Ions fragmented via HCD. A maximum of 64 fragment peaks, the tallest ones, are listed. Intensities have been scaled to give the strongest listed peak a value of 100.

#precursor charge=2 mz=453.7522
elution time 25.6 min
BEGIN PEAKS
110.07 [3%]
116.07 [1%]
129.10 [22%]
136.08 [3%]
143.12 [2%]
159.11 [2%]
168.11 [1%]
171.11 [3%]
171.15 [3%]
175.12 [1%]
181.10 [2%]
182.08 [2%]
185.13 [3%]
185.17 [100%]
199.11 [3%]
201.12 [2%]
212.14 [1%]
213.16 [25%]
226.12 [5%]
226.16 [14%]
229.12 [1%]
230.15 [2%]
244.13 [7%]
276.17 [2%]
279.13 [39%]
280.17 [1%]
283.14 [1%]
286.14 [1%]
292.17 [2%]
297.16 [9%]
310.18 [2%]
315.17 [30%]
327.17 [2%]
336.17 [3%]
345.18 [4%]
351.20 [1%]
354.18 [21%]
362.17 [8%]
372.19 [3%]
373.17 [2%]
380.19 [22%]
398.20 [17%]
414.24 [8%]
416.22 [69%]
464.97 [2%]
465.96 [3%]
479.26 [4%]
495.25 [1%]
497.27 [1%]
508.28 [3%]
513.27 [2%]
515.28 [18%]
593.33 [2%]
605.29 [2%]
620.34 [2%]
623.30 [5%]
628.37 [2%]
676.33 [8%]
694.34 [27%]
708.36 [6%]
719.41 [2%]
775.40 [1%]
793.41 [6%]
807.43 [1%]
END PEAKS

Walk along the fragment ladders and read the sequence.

The neutral mass of the precursor (m/z 453.7522, 2+) is 905.490 Da.

y ladder as read from the C-terminus, with water plus a proton (19.018) as the base:
y1 182.08: +163.06 = Y
y2 279.13: +97.05 = P
y3 380.19: +101.06 = T
y4 508.28: +128.09 = K
y5 623.30: +115.02 = D
y6 694.34: +71.04 = A
y7 793.41: +99.07 = V
Subtracting the last y ion from MH+: 113.09 = L/I

b ions, from the N-terminus, starting at a proton (1.007):
b2 213.16: +212.15 = perhaps L/I + V (order unknown)
b 628.37: +415.21 = a stretch that the mass alone does not identify
MH+ less water exceeds the last b ion by 260.12, corresponding to perhaps L/I + M(+15.99), or P + Y (order unknown)

For the matched peptide, IVADKTPY, the calculated mass is 905.486 Da. Telling L from I takes more than these masses.

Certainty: very strong
Explained peaks:
182.08,y1+
279.13,y2+
380.19,y3+
508.28,y4+
623.30,y5+
694.34,y6+
793.41,y7+
213.16,b2+
628.37,b6+
362.17,y3-H2O+
605.29,y5-H2O+
676.33,y6-H2O+
775.40,y7-H2O+
185.17,a2+
143.12,internal VA-CO
171.11,internal VA
181.10,internal TP-H2O
199.11,internal TP
212.14,internal KT-H2O
230.15,internal KT
244.13,internal DK
286.14,internal VAD
315.17,internal ADK
327.17,internal DKT-H2O
345.18,internal DKT
414.24,internal VADK
416.22,internal ADKT
136.08,imm Y